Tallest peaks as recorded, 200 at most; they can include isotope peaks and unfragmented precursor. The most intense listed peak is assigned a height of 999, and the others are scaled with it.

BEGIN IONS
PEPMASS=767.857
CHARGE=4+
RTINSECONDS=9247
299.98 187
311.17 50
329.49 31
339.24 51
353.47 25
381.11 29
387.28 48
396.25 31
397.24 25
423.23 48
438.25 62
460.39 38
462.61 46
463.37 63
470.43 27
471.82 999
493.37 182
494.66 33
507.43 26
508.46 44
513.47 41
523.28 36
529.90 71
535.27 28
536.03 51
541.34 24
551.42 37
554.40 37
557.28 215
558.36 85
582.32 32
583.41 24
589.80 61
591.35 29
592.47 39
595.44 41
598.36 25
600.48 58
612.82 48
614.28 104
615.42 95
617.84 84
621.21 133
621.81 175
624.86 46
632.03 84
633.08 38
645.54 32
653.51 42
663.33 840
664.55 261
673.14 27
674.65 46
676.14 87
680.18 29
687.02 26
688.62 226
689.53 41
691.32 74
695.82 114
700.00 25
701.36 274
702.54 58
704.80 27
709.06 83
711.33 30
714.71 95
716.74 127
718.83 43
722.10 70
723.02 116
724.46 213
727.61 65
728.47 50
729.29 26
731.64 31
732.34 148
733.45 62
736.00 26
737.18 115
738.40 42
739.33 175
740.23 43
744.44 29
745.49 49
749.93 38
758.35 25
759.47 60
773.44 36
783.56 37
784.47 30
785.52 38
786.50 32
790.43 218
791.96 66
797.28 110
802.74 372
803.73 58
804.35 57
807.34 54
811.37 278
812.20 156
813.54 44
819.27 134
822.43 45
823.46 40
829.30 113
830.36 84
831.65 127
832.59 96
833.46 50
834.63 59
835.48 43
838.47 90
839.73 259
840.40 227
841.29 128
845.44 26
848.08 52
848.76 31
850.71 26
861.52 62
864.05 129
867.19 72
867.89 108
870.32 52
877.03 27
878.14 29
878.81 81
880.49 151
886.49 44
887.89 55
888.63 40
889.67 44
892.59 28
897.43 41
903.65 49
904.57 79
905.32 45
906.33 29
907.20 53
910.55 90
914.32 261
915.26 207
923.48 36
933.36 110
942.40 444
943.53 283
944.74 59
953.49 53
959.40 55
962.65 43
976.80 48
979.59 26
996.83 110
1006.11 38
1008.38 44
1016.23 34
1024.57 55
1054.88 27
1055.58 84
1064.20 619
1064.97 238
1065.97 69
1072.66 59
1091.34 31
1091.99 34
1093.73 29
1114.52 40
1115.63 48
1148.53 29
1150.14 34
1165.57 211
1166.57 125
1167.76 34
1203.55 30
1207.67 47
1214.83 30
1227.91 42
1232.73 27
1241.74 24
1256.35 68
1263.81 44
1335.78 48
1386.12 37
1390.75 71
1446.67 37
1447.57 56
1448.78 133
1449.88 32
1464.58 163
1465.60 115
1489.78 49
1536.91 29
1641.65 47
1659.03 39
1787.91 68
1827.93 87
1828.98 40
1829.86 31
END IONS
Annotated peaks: y5 at 557.28, y6 +G at 614.28, y7 +S at 701.36, y9 +GA at 829.30, y10 +P[+15.9949] at 942.40, y10++ at 471.82, y13++ +P[+15.9949]GE at 621.21, y18++ at 839.73, b5 at 438.25, b6 +P at 535.27, b8 +GA at 663.33, b13 at 1115.63, b14++ +F at 632.03, b15 +Q at 1390.75, b16++ +G at 724.46, b20 at 1827.93, b20++ at 914.32, b23++ +P[+15.9949]GE at 1064.20, y17-H2O++ or y17-NH3++ at 802.74, y17++ or y9-H2O at 811.37, y5 isotope at 558.36, y7 isotope at 702.54, y10 isotope at 943.53, b20 isotope at 1828.98
Best hit: GLP[+15.9949]GPPGAP[+15.9949]GPQGFQGPPGEP[+15.9949]GEP[+15.9949]GASGPMGPR [0.35] / anything else [0.65]

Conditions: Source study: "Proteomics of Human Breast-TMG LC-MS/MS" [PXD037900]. Sample conditions: organism: Homo sapiens; material: decellularized breast tissue extracellular matrix; method: nanoLC-MS/MS, LTQ-Orbitrap Elite. Enzyme: trypsin. Fragmentation was carried out by CID. Fragment tolerance: 0.5 m/z.